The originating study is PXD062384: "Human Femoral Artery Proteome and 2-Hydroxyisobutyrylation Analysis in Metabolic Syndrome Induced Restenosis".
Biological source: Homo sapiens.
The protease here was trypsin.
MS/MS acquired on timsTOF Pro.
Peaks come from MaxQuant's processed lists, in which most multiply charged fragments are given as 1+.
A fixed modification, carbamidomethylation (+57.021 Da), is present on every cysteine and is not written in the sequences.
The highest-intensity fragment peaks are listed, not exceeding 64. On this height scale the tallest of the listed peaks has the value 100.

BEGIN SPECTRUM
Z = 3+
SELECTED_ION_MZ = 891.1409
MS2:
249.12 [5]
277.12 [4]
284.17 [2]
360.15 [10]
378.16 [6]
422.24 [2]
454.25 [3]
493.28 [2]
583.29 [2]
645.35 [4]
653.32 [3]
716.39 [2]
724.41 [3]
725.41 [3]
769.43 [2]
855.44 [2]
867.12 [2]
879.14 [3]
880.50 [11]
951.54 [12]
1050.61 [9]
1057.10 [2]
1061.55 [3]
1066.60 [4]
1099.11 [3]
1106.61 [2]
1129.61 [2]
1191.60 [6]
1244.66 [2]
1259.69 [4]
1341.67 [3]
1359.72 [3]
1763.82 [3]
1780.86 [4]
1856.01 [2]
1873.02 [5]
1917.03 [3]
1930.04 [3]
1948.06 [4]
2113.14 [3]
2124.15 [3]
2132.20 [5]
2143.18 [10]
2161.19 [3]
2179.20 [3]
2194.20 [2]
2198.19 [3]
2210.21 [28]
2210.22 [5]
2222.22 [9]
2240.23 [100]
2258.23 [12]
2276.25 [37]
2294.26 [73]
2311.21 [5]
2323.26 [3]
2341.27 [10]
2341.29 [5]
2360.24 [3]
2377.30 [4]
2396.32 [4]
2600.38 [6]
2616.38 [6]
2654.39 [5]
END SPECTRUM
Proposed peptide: EFTPPVQAAYQK(hex)VVAGVANALAHK, probability 40%
Precursor neutral mass: 2670.401 Da
Explained peaks:
* 284.17 = y2+
* 724.41 = y7+
* 880.50 = y9+
* 951.54 = y10+
* 1050.61 = y11+
* 1873.02 = y17+
* 1099.11 = y20++
* 2294.26 = y21+
* 277.12 = b2+
* 378.16 = b3+
* 1856.01 = y17-NH3+
* 2377.30 = y22-H2O+
* 360.15 = b3-H2O+
* 653.32 = b6-H2O+
* 249.12 = a2+
* 422.24 = int PPVQ
* 493.28 = int PPVQA